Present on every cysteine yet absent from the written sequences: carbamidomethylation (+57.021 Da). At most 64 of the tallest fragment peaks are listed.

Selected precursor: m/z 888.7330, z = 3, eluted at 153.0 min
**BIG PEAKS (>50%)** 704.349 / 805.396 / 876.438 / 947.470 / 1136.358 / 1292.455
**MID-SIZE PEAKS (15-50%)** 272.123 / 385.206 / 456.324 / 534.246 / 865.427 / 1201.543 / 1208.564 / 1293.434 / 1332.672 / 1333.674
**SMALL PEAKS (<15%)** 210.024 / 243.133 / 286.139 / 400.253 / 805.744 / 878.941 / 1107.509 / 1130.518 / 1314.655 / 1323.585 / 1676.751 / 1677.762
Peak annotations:
ion	m/z
y4	534.246
y6	704.349
y7	805.396
y8	876.438
y9	947.470
y10	1107.509
y11	1208.564
y12	1323.585
b2	243.133
internal GID	286.139
Call: ELMQSYQYQGIDTCAATGLCAQR
Confidence in the match: 90%
PTMs: only the fixed ones | Theoretical neutral mass: 2663.1778 Da | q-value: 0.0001 | Protein: D-lactate dehydrogenase (cytochrome) (dld2, Q88DT2) | Position in protein: 581-603 | Protein's organism: Pseudomonas putida | Precursor neutral mass: 2663.177 Da | Stretches of unproven order: E1-L2, M3-I11, G18-L19, C20-R23

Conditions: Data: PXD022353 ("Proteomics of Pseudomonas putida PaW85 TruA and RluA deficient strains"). Derived from Pseudomonas putida KT2440. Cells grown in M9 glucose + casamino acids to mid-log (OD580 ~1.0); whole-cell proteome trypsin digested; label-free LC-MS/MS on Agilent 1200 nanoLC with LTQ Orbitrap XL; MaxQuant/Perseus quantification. Recorded for this sample: strain: PaW85 (KT2440 isogenic); material: whole cells; genotype: rluA deletion; medium: M9 glucose + casamino acids; time: mid-log phase. The enzyme used for digestion was trypsin. Instrument of acquisition: LTQ Orbitrap XL.